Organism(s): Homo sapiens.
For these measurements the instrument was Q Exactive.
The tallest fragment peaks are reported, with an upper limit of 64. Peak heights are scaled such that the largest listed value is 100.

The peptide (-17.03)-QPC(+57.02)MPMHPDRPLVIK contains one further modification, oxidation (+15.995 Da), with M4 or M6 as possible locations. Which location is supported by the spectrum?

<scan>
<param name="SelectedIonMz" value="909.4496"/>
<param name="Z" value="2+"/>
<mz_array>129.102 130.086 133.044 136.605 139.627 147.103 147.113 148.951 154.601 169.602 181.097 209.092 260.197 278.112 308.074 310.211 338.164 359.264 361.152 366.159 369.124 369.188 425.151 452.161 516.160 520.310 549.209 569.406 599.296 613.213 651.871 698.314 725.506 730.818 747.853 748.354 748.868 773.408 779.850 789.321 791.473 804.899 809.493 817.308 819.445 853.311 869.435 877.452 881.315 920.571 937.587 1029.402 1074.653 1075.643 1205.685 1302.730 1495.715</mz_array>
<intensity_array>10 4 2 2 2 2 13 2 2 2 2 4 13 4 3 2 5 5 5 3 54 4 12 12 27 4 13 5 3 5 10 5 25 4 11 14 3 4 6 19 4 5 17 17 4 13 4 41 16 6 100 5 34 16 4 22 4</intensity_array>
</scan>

site: M4 | peptide: (-17.03)-QPC(+57.02)M(+15.99)PMHPDRPLVIK. b4 at 516.160, y11 2+ at 651.871 and y11 at 1302.730 can be matched with the modification on M4, but not with it on M6.

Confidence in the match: 99%
Marked peaks: 937.59 -> y8, 369.12 -> b3, 877.45 -> precursor-CH4SO 2+, 1074.65 -> y9, 516.16 -> b4, 725.51 -> y6, 1302.73 -> y11, 817.31 -> b7-CH4SO, 1075.64 -> y9 isotope, 881.32 -> b7, 549.21 -> b5-CH4SO, 853.31 -> a7, 260.20 -> y2, 147.11 -> y1, 452.16 -> b4-CH4SO, 651.87 -> y11 2+, 129.10 -> y1-H2O, 920.57 -> y8-NH3, 779.85 -> b13 2+, 1029.40 -> b9-CH4SO, 569.41 -> y5, 613.21 -> b5, 359.26 -> y3, 1205.69 -> y10, 369.19 -> internal-PDR, 209.09 -> b2, 130.09 -> y1-NH3, 366.16 -> internal-PMH, 308.07 -> internal-C(+57.02)M(+15.99), 310.21 -> internal-PLV, 133.04 -> imm C(cam), 181.10 -> a2